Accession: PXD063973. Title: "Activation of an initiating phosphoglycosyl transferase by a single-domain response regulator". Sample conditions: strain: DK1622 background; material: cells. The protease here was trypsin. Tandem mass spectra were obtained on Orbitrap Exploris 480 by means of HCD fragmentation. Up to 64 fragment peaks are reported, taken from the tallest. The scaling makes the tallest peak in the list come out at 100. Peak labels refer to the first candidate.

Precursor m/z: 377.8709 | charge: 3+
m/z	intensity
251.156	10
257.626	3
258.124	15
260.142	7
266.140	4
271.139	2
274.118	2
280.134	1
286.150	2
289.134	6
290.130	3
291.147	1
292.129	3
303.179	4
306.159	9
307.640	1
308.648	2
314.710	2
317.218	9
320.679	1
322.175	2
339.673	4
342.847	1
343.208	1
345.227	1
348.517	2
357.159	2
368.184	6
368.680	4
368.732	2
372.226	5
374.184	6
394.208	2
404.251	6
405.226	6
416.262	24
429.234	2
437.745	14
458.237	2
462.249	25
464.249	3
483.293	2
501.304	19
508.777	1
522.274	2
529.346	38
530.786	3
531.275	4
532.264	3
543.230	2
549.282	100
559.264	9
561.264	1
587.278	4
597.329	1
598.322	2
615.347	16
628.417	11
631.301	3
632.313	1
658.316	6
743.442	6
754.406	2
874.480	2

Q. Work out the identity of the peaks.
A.
y5(2+) 251.156
b2 258.124
b5-NH3(2+) 307.640
y3 317.218
y7(2+) 372.226
int MKN 374.184
y4 404.251
y8-NH3(2+) 429.234
y8(2+) 437.745
y5-H2O 483.293
y5 501.304
y9-NH3(2+) 522.274
y9(2+) 530.786
y6-NH3 598.322
y6 615.347
b5 631.301
y7 743.442
y8 874.480

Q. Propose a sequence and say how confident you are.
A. AWMKNPSLGK, probability 99%

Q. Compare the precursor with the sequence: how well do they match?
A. Calc. m/z 377.8708, error +0.2 ppm.

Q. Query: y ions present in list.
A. y3, y4, y5, y6, y7, y8 and y9.